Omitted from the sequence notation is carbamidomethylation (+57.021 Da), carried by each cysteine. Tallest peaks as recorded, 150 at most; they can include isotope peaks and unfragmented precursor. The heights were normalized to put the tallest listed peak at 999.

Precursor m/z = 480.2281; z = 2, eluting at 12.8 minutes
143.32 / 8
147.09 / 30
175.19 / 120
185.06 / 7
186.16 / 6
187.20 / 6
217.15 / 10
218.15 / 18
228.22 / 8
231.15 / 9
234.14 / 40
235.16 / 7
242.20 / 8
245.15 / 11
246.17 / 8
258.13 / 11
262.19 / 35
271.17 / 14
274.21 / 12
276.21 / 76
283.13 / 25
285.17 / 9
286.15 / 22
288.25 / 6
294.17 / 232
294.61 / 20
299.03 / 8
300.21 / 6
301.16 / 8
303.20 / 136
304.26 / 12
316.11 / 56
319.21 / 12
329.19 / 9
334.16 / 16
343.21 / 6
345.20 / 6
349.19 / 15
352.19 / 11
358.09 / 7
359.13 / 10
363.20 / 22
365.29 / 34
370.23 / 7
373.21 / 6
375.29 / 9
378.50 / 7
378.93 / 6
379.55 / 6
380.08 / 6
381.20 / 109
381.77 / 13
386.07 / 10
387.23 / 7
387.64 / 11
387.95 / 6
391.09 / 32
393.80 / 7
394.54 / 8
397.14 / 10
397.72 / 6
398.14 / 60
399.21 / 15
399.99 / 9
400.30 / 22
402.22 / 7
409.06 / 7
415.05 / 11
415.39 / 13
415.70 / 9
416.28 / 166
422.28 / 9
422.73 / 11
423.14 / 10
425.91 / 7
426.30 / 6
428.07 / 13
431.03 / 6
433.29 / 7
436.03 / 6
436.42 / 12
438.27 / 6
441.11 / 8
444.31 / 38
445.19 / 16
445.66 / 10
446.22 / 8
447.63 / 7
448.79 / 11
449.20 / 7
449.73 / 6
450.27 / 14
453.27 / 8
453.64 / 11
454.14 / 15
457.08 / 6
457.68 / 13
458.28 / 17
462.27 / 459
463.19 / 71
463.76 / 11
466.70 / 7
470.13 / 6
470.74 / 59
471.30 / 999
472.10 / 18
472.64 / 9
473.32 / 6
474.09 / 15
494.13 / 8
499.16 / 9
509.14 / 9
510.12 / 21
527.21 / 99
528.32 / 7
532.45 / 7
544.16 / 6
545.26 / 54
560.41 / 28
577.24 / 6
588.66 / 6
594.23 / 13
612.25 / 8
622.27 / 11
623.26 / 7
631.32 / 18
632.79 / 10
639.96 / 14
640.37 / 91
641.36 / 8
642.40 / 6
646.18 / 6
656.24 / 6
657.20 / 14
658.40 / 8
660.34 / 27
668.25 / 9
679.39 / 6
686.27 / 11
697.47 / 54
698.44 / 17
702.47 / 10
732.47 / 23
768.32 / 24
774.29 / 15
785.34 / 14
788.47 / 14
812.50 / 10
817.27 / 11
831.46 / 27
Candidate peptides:
- QGNDELQR 99%
Mods: none
Formula: C37H62N14O16
Theoretical neutral mass: 958.4468 Da
Error: -5.4 ppm
Share of listed intensity explained: 43%
Bonds covered: 6 of 7
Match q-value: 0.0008
Order taken from the database: G2-N3
Fragment matches:
- 471.30: precursor-H2O²⁺
- 416.28: y3
- 303.20: y2
- 175.19: y1
- 527.21: b5-NH3
- 640.37: b6-NH3
- 398.14: b4-NH3
- 545.26: y4
- 660.34: y5
- 831.46: y7
- 283.13: b3-NH3
- 768.32: b7-NH3
- 286.15: y2-NH3
- 399.21: b4-NH3 M+1
- 641.36: b6-NH3 M+1
- 528.32: b5-NH3 M+1

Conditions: Sample: Prymnesium parvum. The digest was prepared with trypsin. Instrument used: Orbitrap Fusion. Fragmentation used: CID. Low-resolution MS/MS; allow 0.5 m/z on fragment masses.